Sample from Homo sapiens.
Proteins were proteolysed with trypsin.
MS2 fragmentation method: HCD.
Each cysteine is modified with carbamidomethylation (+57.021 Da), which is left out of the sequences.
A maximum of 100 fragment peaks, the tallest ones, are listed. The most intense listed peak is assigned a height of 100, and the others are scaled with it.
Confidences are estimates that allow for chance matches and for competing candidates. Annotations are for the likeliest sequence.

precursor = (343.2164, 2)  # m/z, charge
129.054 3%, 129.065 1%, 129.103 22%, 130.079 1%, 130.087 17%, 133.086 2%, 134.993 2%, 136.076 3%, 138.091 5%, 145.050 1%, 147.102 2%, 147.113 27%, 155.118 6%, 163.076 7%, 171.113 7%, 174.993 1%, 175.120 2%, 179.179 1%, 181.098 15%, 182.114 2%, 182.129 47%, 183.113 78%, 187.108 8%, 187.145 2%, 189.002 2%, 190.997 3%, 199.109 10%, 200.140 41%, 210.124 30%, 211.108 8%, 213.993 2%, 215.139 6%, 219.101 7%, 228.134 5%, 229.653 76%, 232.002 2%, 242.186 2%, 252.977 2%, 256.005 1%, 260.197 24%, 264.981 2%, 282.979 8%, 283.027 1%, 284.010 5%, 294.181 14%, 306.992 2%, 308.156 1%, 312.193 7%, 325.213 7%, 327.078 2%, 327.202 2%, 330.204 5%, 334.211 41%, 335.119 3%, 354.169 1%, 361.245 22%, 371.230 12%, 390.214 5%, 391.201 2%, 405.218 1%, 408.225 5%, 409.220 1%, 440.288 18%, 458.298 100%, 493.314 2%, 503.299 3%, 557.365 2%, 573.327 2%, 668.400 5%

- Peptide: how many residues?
  The peptide has 6 residues.

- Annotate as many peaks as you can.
  - 129.103: y1-H2O
- 130.087: y1-NH3
- 147.113: y1
- 171.113: internal PT-CO
- 181.098: internal PT-H2O
- 187.145: internal TL-CO
- 199.109: internal PT
- 200.140: a2
- 210.124: b2-H2O
- 211.108: b2-NH3
- 215.139: internal TL
- 228.134: b2
- 229.653: y4++
- 242.186: y2-H2O
- 260.197: y2
- 294.181: internal PTL-H2O
- 312.193: internal PTL
- 334.211: precursor-H2O++
- 361.245: y3
- 408.225: b4-H2O
- 440.288: y4-H2O
- 458.298: y4
- 557.365: y5

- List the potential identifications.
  {"QVPTLK": "almost certain"}

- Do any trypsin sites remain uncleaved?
  No site was missed.

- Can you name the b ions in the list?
  b2.